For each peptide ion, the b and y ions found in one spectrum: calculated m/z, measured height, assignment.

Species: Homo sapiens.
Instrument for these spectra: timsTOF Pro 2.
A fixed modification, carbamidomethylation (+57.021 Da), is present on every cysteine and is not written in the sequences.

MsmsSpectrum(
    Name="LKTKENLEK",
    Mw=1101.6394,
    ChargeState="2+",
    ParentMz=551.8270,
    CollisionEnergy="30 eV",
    mz=[242.186,503.282,600.372,632.325,760.420,827.499,861.468,956.541,989.563],
    intensity=[76,49,31,100,31,71,36,49,35],
    ion=["b2","y4","b5","y5","y6","b7","y7","b8","y8"]
)

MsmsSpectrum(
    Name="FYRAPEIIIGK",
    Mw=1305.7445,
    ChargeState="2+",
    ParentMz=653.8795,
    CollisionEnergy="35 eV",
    mz=[204.134,317.218,430.302,467.240,538.277,543.386,635.330,764.373,877.457,990.541,1103.625,1160.646],
    intensity=[85,52,89,38,92,32,85,100,88,88,32,17],
    ion=["y2","y3","y4","b3","b4","y5","b5","b6","b7","b8","b9","b10"]
)

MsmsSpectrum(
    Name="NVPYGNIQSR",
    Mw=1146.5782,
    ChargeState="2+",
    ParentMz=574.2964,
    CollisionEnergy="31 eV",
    mz=[262.151,311.171,390.210,474.235,503.294,617.337,645.299,674.358,837.421,934.474,973.474,1033.542],
    intensity=[9,25,11,38,19,33,24,65,52,100,26,34],
    ion=["y2","b3","y3","b4","y4","y5","b6","y6","y7","y8","b9","y9"]
)

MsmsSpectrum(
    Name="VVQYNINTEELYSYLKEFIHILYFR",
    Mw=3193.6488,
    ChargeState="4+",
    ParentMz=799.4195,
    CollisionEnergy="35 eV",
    mz=[327.203,424.742,485.251,490.266,554.819,598.335,604.309,683.388,711.419,821.461,848.478,864.977,946.509,961.562,1067.572,1132.094,1182.617,1239.639,1296.181,1353.202],
    intensity=[41,93,57,54,71,43,57,48,82,73,18,18,41,43,20,86,23,79,100,20],
    ion=["b3","y6^2","y3","b4","y8^2","y4","b5","y10^2","y5","y12^2","y6","y13^2","y14^2","y7","y16^2","y17^2","y18^2","y19^2","y20^2","y21^2"]
)

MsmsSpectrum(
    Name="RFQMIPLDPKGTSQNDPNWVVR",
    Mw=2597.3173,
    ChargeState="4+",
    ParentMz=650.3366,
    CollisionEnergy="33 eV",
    mz=[274.187,373.256,559.335,563.276,676.360,770.431,800.419,963.481,1001.524,1020.502],
    intensity=[100,65,30,14,83,14,15,48,28,30],
    ion=["y2","y3","y4","b4","b5","y6","b14^2","b17^2","b8","b18^2"]
)

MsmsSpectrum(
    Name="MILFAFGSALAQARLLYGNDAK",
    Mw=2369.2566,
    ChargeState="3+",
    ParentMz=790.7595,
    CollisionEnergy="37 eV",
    mz=[447.220,447.240,504.241,505.284,624.838,660.357,723.390,739.403,780.389,780.411,824.444,893.473,897.979,934.019,1019.551,1077.064,1112.583,1248.670,1250.660,1477.798],
    intensity=[38,69,35,47,94,68,18,86,88,47,32,17,14,100,75,71,88,67,14,33],
    ion=["y4","y8^2","y5","b4","y11^2","y12^2","b6","b14^2","y7","b7","y16^2","y8","y17^2","b17^2","b19^2","b20^2","b21^2","y11","b12","b14"]
)

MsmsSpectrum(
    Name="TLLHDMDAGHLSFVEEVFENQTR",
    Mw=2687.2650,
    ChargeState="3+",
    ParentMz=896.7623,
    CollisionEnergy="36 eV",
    mz=[276.167,328.223,465.282,518.268,546.251,580.309,602.793,646.309,647.311,699.338,711.349,719.843,769.377,794.379,893.448,896.437,897.413,898.420,931.955,947.954,954.435,989.469,1022.490,1054.989,1086.009,1091.494,1112.502,1151.533,1181.032,1207.060,1237.574,1250.601,1257.584,1397.670,1484.702,1597.786],
    intensity=[25,37,26,36,56,18,48,16,100,14,21,27,5,22,22,23,18,27,11,36,12,24,25,22,22,5,14,25,20,11,21,24,10,6,22,5],
    ion=["y2","b3","b4","y4","b10^2","b5","b11^2","b12^2","y5","y11^2","b6","b13^2","b14^2","y6","y7","y15^2","b8","b16^2","y16^2","b17^2","b9","y17^2","y8","y18^2","b19^2","b10","y19^2","y9","y20^2","b21^2","y21^2","y10","b22^2","y11","y12","y13"]
)

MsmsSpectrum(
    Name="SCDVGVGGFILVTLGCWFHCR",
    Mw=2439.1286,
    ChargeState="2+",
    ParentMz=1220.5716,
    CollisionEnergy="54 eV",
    mz=[335.150,363.097,472.209,618.255,619.277,675.277,879.367,992.451,1022.408,1105.535,1135.492,1204.603,1236.540,1305.651,1335.609,1448.693,1561.777],
    intensity=[43,65,17,100,91,60,34,74,82,52,58,32,94,37,18,17,42],
    ion=["y2","b3","y3","b6","y4","b7","b9","b10","y7","b11","y8","b12","y9","b13","y10","y11","y12"]
)

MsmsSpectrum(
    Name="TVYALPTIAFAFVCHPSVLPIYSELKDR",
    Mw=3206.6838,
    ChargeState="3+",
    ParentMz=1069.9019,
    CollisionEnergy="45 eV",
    mz=[201.123,364.187,418.241,435.224,548.308,827.452,910.463,1120.600,1139.588,1175.107,1231.649,1233.684,1282.172,1330.699,1332.752,1387.241,1504.291,1516.837],
    intensity=[75,64,38,74,100,31,26,8,44,10,21,23,21,48,11,10,26,43],
    ion=["b2","b3","y3","b4","b5","y14^2","y7","y9","y19^2","y20^2","y21^2","y10","y22^2","y23^2","y11","y24^2","y26^2","y13"]
)

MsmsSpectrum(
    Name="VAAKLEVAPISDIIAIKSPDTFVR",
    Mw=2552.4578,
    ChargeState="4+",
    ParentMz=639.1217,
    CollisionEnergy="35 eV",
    mz=[475.259,522.303,612.372,637.330,711.440,734.383,781.433,782.477,821.415,886.501,949.510,1062.594,1133.631,1246.715],
    intensity=[100,16,33,35,17,54,36,79,57,41,32,56,63,16],
    ion=["y8^2","y4","b6","y5","b7","y6","y14^2","b8","y7","y16^2","y8","y9","y10","y11"]
)